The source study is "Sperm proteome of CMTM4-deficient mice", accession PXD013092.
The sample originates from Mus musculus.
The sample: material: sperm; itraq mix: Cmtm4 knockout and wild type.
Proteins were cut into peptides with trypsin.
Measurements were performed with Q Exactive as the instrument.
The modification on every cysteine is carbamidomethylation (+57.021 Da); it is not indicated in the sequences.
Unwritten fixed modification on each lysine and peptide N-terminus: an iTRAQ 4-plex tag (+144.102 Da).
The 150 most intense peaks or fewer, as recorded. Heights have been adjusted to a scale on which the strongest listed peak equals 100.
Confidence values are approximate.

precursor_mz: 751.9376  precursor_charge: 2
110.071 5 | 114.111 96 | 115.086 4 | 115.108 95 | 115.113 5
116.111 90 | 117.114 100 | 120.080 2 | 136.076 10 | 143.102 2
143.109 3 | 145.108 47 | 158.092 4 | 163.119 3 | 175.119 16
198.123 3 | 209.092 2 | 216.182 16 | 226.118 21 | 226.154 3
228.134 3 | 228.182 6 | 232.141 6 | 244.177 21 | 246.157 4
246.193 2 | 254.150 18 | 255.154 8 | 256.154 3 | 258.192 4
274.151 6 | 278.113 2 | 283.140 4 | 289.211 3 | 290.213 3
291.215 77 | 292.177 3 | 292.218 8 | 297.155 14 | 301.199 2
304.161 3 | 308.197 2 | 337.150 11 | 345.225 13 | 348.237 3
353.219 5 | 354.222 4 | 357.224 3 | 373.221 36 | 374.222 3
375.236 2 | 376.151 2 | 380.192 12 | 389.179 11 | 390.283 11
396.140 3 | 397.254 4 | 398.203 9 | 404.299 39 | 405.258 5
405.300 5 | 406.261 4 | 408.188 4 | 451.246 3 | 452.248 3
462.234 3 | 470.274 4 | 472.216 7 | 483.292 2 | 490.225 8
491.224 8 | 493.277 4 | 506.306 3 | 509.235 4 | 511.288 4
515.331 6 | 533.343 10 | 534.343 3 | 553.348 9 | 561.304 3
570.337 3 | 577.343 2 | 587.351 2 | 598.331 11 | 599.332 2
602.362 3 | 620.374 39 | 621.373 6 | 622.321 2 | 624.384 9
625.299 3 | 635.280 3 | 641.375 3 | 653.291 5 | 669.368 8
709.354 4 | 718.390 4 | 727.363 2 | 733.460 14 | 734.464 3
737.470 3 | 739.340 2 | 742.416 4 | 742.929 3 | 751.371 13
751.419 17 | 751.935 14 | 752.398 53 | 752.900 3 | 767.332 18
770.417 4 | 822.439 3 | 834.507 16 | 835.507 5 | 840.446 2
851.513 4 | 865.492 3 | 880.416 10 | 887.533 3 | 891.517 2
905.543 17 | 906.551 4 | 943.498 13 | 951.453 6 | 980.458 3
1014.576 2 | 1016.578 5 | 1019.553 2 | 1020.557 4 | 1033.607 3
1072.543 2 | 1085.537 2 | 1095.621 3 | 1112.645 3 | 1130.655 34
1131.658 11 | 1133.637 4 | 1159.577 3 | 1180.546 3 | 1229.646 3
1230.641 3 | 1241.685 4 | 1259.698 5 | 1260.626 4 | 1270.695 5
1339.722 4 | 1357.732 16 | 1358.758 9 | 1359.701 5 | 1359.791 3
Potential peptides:
1. VEPQATISEIK (0.99)
Mods: only the fixed ones; Elemental formula: C61[13C]6H115N15[15N]2O21; Error: +0.7 ppm; Explained intensity: 63%; Bonds covered: 10 of 10; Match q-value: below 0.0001; Protein's organism: Mus musculus; Observed mass: 1501.861 Da
Interpreted peaks:
tag reporter 117.114
tag reporter 114.111
tag reporter 115.108
tag reporter 116.111
y1 291.215
whole tag 145.108
y2 404.299
y4 620.374
b2 373.221
y9 1130.655
b1 244.177
internal PQ 226.118
y7 905.543
y6 834.507
a1 216.182
internal PQA 297.155
p^2 751.935
y5 733.460
a2 345.225
y9 isotope 1131.658
b4 598.331
y3 533.343
internal PQAT 398.203
b5 669.368
y1 isotope 292.218
y3-18 515.331
y4 isotope 621.373
y6 isotope 835.507
tag reporter 115.113
y8-17 1016.578
y10 1259.698
y2 isotope 405.300
y10-18 1241.685
b3 470.274
y7 isotope 906.551
internal PQATI 511.288
b6 770.417
y8 1033.607
internal PQ-28 198.123
y4-18 602.362
b7-18 865.492
a4 570.337
p-18^2 742.929
y5 isotope 734.464
a5 641.375
y9-18 1112.645
y7-18 887.533
y3 isotope 534.343
b2 isotope 374.222
b4 isotope 599.332